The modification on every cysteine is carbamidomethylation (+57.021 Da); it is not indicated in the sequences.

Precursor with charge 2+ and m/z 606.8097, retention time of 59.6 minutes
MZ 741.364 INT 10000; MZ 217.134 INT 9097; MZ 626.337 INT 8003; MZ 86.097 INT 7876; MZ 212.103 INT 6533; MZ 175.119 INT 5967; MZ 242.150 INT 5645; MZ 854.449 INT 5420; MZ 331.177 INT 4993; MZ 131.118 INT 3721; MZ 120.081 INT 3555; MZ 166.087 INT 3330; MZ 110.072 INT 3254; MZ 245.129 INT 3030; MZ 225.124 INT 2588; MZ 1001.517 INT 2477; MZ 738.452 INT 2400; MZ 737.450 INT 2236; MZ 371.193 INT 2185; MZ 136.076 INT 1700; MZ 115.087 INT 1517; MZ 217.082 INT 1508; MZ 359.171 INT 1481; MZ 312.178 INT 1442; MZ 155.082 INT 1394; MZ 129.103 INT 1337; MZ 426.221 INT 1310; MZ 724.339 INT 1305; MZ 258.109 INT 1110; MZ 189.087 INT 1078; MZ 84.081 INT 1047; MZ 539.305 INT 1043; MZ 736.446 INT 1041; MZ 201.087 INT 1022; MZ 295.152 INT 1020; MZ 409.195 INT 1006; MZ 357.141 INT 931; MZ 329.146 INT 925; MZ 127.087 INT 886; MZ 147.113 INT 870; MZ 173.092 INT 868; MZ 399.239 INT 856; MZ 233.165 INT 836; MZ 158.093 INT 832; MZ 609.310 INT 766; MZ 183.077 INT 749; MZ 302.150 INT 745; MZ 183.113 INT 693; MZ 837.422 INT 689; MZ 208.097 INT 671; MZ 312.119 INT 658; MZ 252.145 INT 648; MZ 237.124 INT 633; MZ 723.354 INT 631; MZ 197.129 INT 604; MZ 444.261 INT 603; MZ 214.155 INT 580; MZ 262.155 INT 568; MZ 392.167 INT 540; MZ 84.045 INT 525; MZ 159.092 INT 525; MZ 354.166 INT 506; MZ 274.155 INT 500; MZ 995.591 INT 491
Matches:
#1 GGPFIDSLNHR: 0.99
Mods: none; Molecular formula: C53H81N17O16; Monoisotopic mass: 1211.6047 Da; Error: +0.1 ppm; Explained intensity: 64%; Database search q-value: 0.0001; Neutral mass: 1211.605 Da; Order not fixed by the main ion series: G1-P3
Ions assigned:
MZ 741.364 INT 10000 y6; MZ 217.134 INT 9097 int. PF-CO; MZ 626.337 INT 8003 y5; MZ 86.097 INT 7876 imm. L/I; MZ 212.103 INT 6533 b3; MZ 175.119 INT 5967 y1; MZ 242.150 INT 5645 unknown; MZ 854.449 INT 5420 y7; MZ 331.177 INT 4993 a4; MZ 131.118 INT 3721 unknown; MZ 120.081 INT 3555 imm. F; MZ 166.087 INT 3330 unknown; MZ 110.072 INT 3254 imm. H; MZ 245.129 INT 3030 int. PF; MZ 225.124 INT 2588 unknown; MZ 1001.517 INT 2477 y8; MZ 738.452 INT 2400 unknown; MZ 737.450 INT 2236 unknown; MZ 371.193 INT 2185 unknown; MZ 136.076 INT 1700 unknown; MZ 115.087 INT 1517 unknown; MZ 217.082 INT 1508 unknown; MZ 359.171 INT 1481 b4; MZ 312.178 INT 1442 y2; MZ 155.082 INT 1394 int. GP; MZ 129.103 INT 1337 unknown; MZ 426.221 INT 1310 y3; MZ 724.339 INT 1305 y6-NH3; MZ 258.109 INT 1110 unknown; MZ 189.087 INT 1078 unknown; MZ 84.081 INT 1047 unknown; MZ 539.305 INT 1043 y4; MZ 736.446 INT 1041 unknown; MZ 201.087 INT 1022 unknown; MZ 295.152 INT 1020 y2-NH3; MZ 409.195 INT 1006 y3-NH3; MZ 357.141 INT 931 unknown; MZ 329.146 INT 925 unknown; MZ 127.087 INT 886 int. GP-CO; MZ 147.113 INT 870 unknown; MZ 173.092 INT 868 unknown; MZ 399.239 INT 856 unknown; MZ 233.165 INT 836 unknown; MZ 158.093 INT 832 y1-NH3; MZ 609.310 INT 766 y5-NH3; MZ 183.077 INT 749 unknown; MZ 302.150 INT 745 int. GPF; MZ 183.113 INT 693 unknown; MZ 837.422 INT 689 y7-NH3; MZ 208.097 INT 671 unknown; MZ 312.119 INT 658 unknown; MZ 252.145 INT 648 unknown; MZ 237.124 INT 633 unknown; MZ 723.354 INT 631 y6-H2O; MZ 197.129 INT 604 unknown; MZ 444.261 INT 603 unknown; MZ 214.155 INT 580 unknown; MZ 262.155 INT 568 unknown; MZ 392.167 INT 540 unknown; MZ 84.045 INT 525 unknown; MZ 159.092 INT 525 unknown; MZ 354.166 INT 506 unknown; MZ 274.155 INT 500 unknown; MZ 995.591 INT 491 unknown

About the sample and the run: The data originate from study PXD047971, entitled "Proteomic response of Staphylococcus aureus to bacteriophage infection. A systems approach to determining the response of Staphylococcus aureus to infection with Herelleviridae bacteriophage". Species sampled: Staphylococcus aureus. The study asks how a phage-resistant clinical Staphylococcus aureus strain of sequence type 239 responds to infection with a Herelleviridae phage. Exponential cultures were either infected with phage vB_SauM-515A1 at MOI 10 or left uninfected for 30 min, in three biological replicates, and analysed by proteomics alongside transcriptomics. Cells were lysed with lysostaphin and deoxycholate, reduced with TCEP, alkylated with chloroacetamide, precipitated with chloroform-methanol, digested with trypsin and desalted on C18. Analysis was by nanoLC reversed-phase C18 on a Q Exactive HF-X with nano-ESI. Sample details: strain: SA191REV (sequence type 239); material: cells; medium: LB. Proteins were subjected to digestion with trypsin.